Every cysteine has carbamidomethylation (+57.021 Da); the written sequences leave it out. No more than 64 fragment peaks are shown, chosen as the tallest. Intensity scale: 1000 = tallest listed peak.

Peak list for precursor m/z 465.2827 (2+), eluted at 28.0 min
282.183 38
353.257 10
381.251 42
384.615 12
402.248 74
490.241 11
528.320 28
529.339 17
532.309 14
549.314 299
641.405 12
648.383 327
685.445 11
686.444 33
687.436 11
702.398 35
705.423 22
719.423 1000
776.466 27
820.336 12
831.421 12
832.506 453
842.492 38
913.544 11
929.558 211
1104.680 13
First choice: PLAVFIGGR
Probability correct: 0.99
Elemental formula: C44H72N12O10 | Calculated monoisotopic mass: 928.5494 Da | Termini: one end was not made by the enzyme
Annotation: 719.423 -> y7; 832.506 -> y8; 648.383 -> y6; 549.314 -> y5; 929.558 -> p; 402.248 -> y4; 381.251 -> b4; 282.183 -> b3; 702.398 -> y7-NH3; 528.320 -> b5; 641.405 -> b6; 353.257 -> a4

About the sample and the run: The specimen is from Phytophthora nicotianae. Experimental condition: material: zoospore flagella membrane fraction; time: zoospore stage; medium: V8 liquid medium, then 2% water agar for 7 days, zoospores released in water; extract: membrane-enriched (Mem-PER), SDS-PAGE gel band in-gel tryptic digest. Enzyme: trypsin. The data come from timsTOF Pro.